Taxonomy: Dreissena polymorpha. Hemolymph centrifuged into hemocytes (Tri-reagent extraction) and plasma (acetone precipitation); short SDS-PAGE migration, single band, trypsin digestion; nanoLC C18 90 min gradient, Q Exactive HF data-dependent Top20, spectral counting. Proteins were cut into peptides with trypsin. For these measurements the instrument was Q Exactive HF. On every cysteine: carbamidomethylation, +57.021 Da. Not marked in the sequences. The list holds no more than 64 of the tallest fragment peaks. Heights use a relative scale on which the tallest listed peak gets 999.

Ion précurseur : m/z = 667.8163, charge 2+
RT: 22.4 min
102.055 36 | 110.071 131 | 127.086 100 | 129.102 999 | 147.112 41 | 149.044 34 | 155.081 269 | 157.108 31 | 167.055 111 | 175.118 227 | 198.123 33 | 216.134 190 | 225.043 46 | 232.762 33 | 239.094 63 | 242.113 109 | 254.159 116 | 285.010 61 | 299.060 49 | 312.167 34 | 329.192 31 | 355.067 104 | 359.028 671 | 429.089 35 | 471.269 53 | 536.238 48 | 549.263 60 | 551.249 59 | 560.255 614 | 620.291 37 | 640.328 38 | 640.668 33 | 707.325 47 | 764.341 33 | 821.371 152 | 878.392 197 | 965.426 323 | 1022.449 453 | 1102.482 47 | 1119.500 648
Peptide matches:
1. SKPGSGGGSAGMWR, 99%
Modified residues: none; Chemical formula: C55H87N19O18S; Calculated monoisotopic mass: 1333.6197 Da; Error: -1.3 ppm; Bond coverage: 10 of 13; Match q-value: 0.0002; From protein: Protein transport protein Sec61 subunit beta (DPMN_067779, A0A9D4BLM1); Taxon: Dreissena polymorpha; Measured neutral mass: 1333.618 Da
Peak labels:
102.055 36 ? | 110.071 131 ? | 127.086 100 int PG-28 | 129.102 999 ? | 147.112 41 ? | 149.044 34 ? | 155.081 269 int PG | 157.108 31 y1-18 | 167.055 111 ? | 175.118 227 y1 | 198.123 33 b2-18 | 216.134 190 b2 | 225.043 46 ? | 232.762 33 ? | 239.094 63 ? | 242.113 109 int PGS | 254.159 116 ? | 285.010 61 ? | 299.060 49 ? | 312.167 34 ? | 329.192 31 ? | 355.067 104 ? | 359.028 671 ? | 429.089 35 ? | 471.269 53 ? | 536.238 48 ? | 549.263 60 y4 | 551.249 59 y12-18^2 | 560.255 614 y12^2 | 620.291 37 y5 | 640.328 38 ? | 640.668 33 ? | 707.325 47 y6 | 764.341 33 y7 | 821.371 152 y8 | 878.392 197 y9 | 965.426 323 y10 | 1022.449 453 y11 | 1102.482 47 y12-17 | 1119.500 648 y12